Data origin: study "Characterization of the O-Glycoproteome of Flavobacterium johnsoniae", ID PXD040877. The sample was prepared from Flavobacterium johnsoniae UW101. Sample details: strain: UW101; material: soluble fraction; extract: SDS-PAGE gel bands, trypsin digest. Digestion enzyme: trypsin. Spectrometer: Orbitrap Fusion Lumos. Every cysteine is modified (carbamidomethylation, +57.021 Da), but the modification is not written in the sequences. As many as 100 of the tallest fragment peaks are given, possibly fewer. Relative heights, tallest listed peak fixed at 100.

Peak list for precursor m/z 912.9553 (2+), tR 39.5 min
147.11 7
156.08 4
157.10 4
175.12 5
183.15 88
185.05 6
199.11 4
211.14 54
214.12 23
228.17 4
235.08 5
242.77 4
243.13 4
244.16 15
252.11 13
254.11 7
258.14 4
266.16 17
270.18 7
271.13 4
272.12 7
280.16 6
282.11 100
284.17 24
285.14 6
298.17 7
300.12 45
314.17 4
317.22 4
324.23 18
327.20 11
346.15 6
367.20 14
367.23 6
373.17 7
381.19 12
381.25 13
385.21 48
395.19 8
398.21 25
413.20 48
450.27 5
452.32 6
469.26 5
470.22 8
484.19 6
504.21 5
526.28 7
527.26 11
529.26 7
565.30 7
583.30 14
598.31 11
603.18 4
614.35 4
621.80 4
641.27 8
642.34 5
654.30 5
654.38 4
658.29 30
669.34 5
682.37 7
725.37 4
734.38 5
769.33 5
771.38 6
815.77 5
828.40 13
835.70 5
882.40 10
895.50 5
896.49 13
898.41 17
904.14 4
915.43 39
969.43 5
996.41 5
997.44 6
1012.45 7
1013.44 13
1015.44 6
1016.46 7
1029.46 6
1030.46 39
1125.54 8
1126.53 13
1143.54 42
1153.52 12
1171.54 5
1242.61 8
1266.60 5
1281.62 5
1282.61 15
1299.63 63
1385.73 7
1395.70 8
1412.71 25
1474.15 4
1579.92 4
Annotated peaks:
147.11 y1
157.10 GV internal
183.15 PI-CO internal
185.05 b2-H2O
211.14 PI internal
252.11 NH internal
258.14 SGI internal
266.16 y2-H2O
270.18 IGV internal
272.12 a3
280.16 SPI-H2O internal
282.11 b3-H2O
284.17 y2
298.17 SPI internal
300.12 b3
324.23 PII internal
373.17 IDSG internal
381.19 y3-NH3
381.25 PIIG internal
385.21 a4
395.19 b4-H2O
398.21 y3
413.20 b4
526.28 b5
527.26 y4
565.30 b6-H2O
583.30 b6
621.80 y11++
641.27 y5-NH3
654.38 a7
658.29 y5
682.37 b7
771.38 y6
828.40 y7
898.41 y8-NH3
915.43 y8
1012.45 y9-H2O
1013.44 y9-NH3
1030.46 y9
1125.54 y10-H2O
1143.54 y10
1242.61 y11
1281.62 y12-H2O
1282.61 y12-NH3
1299.63 y12
1395.70 y13-NH3
1412.71 y13
Sequence: DSPIIGVIDSGIMENHK (very high, 99%)
PTMs: none
Calculated mass: 1823.9087 Da
Mass error: -7.0 ppm
Bond coverage: 14 of 16
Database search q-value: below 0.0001
Protein match: Peptidase subfamily S8A (Fjoh_2639, A5FGK5)
Organism: Flavobacterium johnsoniae
Neutral mass: 1823.896 Da